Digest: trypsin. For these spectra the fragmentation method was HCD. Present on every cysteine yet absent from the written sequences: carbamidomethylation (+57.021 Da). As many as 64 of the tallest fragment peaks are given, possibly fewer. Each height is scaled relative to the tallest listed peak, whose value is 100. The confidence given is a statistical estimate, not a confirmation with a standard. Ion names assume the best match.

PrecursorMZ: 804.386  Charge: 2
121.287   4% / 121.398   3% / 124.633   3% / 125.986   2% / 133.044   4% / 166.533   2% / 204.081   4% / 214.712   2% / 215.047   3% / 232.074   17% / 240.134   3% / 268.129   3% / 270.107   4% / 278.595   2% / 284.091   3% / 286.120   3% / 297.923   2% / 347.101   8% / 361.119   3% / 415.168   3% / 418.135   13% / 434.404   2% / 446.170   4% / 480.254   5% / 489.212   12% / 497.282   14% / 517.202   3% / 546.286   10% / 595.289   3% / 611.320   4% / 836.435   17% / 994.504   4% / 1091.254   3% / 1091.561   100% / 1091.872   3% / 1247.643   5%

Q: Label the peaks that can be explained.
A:
| m/z | ion |
|---|---|
| 497.282 | y4+ |
| 611.320 | y5+ |
| 836.435 | y7+ |
| 994.504 | y9+ |
| 1091.561 | y10+ |
| 546.286 | y10++ |
| 1247.643 | y12+ |
| 232.074 | b2+ |
| 361.119 | b3+ |
| 418.135 | b4+ |
| 517.202 | b5+ |
| 480.254 | y4-NH3+ |
| 204.081 | a2+ |
| 489.212 | a5+ |
| 347.101 | int(CEG) |
| 446.170 | int(CEGV) |
| 133.044 | imm. C(cam) |

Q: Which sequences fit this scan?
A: ACEGVPSAPQNPPQR [confident]

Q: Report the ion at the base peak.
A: At m/z 1091.561 the ion is y10+, which denotes the last 10 residues (PSAPQNPPQR), charge 1+.

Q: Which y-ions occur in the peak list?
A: y4, y5, y7, y9, y10 and y12.

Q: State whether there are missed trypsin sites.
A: Count: 0.